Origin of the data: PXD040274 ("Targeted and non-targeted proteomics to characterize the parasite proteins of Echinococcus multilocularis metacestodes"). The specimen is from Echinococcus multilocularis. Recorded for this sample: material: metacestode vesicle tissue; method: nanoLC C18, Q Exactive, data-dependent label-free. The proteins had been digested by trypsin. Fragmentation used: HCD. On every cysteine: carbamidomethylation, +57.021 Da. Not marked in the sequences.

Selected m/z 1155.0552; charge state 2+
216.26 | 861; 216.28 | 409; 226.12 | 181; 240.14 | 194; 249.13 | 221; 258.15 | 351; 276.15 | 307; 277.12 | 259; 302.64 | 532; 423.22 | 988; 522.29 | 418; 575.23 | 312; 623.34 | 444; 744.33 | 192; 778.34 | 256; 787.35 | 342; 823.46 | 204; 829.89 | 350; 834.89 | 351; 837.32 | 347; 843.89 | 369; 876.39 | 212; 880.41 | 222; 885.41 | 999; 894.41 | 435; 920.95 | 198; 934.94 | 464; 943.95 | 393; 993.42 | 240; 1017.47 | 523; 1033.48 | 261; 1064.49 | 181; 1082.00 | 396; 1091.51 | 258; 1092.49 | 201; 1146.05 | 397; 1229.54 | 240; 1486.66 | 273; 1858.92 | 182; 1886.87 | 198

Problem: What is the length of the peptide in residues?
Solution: Number of residues: 19.

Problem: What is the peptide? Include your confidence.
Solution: KDESDFDRVHQESLTVFEK
Confidence in the match: 99%
Runners-up: none close

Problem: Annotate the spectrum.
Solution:
ion	m/z
b2-H2O	226.12
internal-FE-CO	249.13
y2-H2O	258.15
y2	276.15
internal-FE	277.12
y3	423.22
y4	522.29
b5	575.23
y5	623.34
b13-H2O^2	778.34
b13^2	787.35
y7	823.46
b14-H2O^2	834.89
b7	837.32
b14^2	843.89
b15-H2O^2	885.41
b15^2	894.41
b16-H2O^2	934.94
b16^2	943.95
b8	993.42
b17^2	1017.47
y17^2	1033.48
a9	1064.49
b18^2	1082.00
b9	1092.49
precursor-H2O^2	1146.05
b10	1229.54
b12	1486.66
b16	1886.87

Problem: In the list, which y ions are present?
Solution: y2, y3, y4, y5, y7 and y17.